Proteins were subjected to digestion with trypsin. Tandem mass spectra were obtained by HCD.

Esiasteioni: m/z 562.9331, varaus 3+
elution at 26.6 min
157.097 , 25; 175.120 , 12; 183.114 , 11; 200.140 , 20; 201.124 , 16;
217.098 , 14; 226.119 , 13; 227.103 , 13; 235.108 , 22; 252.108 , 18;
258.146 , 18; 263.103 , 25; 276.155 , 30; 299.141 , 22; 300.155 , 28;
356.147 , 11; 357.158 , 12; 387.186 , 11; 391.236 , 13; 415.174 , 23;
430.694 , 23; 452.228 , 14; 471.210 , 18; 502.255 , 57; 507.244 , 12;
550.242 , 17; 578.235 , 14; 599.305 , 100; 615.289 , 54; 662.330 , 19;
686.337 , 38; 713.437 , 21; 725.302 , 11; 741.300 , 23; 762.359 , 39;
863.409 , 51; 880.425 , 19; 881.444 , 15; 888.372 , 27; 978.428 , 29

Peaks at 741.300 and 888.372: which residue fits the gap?
A residue mass of 147.068, that of phenylalanine (F), matches the observed gap of 147.072.

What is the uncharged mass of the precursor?
1685.777 Da, the result of (m/z minus 1.00728) times 3.

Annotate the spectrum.
276.155 is y2 +EK, 502.255 is y4 +PE, 599.305 is y5 +P, 300.155 is y5++, 686.337 is y6 +S, 762.359 is y12++, 578.235 is b4, 741.300 is b5 +Y, 888.372 is b6 +F, 258.146 is y2-H2O, 387.186 is y3-H2O, 615.289 is y10-NH3++, 299.141 is a2, 550.242 is a4, 183.114 is internal LS-H2O, 201.124 is internal LS, 227.103 is internal PE, 252.108 is internal NH, 356.147 is internal PEE, 415.174 is internal YNH

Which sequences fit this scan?
YYNHYFLSPPEEK, 99%